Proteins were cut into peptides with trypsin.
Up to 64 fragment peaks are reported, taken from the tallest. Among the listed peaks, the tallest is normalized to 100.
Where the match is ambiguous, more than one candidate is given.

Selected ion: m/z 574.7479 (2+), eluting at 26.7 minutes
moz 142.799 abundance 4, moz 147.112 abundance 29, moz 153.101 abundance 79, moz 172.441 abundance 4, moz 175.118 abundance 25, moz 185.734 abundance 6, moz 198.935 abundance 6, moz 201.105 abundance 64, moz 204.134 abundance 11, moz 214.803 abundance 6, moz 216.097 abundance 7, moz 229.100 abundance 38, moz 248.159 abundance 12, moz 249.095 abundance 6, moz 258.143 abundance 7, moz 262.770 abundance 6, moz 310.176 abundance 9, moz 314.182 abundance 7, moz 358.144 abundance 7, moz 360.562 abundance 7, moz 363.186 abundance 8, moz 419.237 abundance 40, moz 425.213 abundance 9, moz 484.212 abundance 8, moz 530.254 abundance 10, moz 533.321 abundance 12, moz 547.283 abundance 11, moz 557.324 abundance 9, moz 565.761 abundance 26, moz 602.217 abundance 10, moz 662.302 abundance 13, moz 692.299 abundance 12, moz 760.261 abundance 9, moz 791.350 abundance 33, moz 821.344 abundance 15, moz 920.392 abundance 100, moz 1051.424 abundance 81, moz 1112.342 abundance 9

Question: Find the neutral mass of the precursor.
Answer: 1147.481 Da, calculated as (m/z − 1.00728) × 2.

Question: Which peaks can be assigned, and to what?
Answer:
147.112: y1
201.105: a2
204.134: y2
216.097: int. TN
229.100: b2
314.182: y3-18
358.144: b3
530.254: y5-17
547.283: y5
602.217: b5
662.302: y6
791.350: y7
920.392: y8
1051.424: y9

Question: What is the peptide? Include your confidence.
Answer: PMEEDTNQGK
Match confidence: 0.99

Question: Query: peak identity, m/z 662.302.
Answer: It is y6 at m/z 662.302: the last 6 residues (DTNQGK), charge 1+.